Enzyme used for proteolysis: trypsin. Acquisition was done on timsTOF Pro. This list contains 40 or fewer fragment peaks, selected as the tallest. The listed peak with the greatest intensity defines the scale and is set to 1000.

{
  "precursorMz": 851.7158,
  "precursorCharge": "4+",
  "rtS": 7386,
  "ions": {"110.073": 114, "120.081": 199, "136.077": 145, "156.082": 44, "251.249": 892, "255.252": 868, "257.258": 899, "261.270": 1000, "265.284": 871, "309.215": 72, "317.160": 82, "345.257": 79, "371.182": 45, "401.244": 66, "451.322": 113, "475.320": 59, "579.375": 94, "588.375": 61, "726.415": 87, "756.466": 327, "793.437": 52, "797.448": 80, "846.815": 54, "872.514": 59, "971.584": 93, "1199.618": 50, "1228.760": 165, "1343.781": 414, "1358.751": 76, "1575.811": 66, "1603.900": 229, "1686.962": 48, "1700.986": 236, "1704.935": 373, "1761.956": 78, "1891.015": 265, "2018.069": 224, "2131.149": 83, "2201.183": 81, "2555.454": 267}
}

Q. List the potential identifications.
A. (+304.21)-AVTGYK(+304.21)DPYTGEQISLFQAM(+15.99)QK(+304.21) - 0.99

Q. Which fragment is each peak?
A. 451.322 (y1), 579.375 (y2), 726.415 (y3), 797.448 (y4), 475.320 (b2), 1228.760 (b6), 1343.781 (b7), 1603.900 (b9), 1704.935 (b10), 1761.956 (b11), 1891.015 (b12), 793.437 (b9-H2O²⁺), 1686.962 (b10-H2O), 2201.183 (b15-H2O), 120.081 (imm(F)), 136.077 (imm(Y))

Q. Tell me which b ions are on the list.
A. b2, b6, b7, b9, b10, b11 and b12.